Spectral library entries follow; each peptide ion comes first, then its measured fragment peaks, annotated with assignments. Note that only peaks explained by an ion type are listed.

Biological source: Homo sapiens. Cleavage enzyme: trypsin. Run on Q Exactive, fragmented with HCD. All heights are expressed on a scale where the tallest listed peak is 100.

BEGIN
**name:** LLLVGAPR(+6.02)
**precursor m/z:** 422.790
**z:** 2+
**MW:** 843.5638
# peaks
mz:164.113 int:2 y1-17
mz:181.140 int:7 y1
mz:185.165 int:24 int(LV-28)
mz:199.181 int:94 a2
mz:213.160 int:7 int(LV)
mz:227.176 int:68 b2
mz:253.163 int:3 y5^2
mz:261.166 int:30 y2-17
mz:270.182 int:4 int(LVG)
mz:278.192 int:6 y2
mz:340.260 int:9 b3
mz:349.230 int:6 y3
mz:389.225 int:2 y4-17
mz:406.251 int:78 y4
mz:488.292 int:2 y5-17
mz:505.319 int:72 y5
mz:601.373 int:2 y6-17
mz:618.403 int:100 y6
mz:731.486 int:12 y7
END
Match probability: 99%

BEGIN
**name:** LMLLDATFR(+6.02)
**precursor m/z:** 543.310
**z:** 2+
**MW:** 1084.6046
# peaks
mz:104.053 int:7 immonium M
mz:120.081 int:29 immonium F
mz:164.113 int:4 y1-17
mz:181.139 int:15 y1
mz:199.181 int:18 int(LL-28)
mz:217.137 int:100 a2
mz:227.175 int:5 int(LL)
mz:245.132 int:68 b2
mz:311.181 int:7 y2-17
mz:328.207 int:4 y2
mz:342.202 int:4 int(LLD)
mz:358.216 int:12 b3
mz:412.230 int:4 y3-17
mz:429.255 int:6 y3
mz:482.282 int:2 y4-18
mz:500.293 int:46 y4
mz:615.320 int:57 y5
mz:728.404 int:61 y6
mz:841.489 int:91 y7
mz:972.532 int:14 y8
END
Match probability: 99%